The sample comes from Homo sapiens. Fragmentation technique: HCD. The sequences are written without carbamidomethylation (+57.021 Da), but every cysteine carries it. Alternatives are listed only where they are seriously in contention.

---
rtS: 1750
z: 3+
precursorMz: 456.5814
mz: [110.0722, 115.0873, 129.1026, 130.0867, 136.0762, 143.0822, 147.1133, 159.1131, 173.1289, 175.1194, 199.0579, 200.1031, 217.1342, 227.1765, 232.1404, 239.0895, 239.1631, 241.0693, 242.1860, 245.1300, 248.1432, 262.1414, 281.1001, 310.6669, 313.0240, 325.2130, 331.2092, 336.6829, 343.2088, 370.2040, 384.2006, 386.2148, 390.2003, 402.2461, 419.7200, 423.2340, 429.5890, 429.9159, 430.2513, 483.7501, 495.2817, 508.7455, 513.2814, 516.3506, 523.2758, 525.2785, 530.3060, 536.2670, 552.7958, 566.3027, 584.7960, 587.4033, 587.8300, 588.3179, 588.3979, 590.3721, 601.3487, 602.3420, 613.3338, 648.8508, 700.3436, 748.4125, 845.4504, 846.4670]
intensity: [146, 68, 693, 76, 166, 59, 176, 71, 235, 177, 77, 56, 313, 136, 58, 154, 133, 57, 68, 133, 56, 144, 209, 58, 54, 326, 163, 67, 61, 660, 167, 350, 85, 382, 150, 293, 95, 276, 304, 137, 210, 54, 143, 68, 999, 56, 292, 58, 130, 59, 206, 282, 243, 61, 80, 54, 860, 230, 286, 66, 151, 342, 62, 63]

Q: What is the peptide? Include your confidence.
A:
1. TGARHPFAQAVGR: 99%

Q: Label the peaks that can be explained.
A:
ion	m/z
H immonium	110.0722
y1+	175.1194
internal AQ	200.1031
internal PF-CO	217.1342
y2+	232.1404
internal PF	245.1300
b5++	262.1414
b6++	310.6669
y3+	331.2092
b7++	384.2006
b4+	386.2148
y4+	402.2461
b8++	419.7200
y8++	423.2340
b9++	483.7501
a5+	495.2817
y5-NH3+	513.2814
b5+	523.2758
y5+	530.3060
y6+	601.3487
y7+	748.4125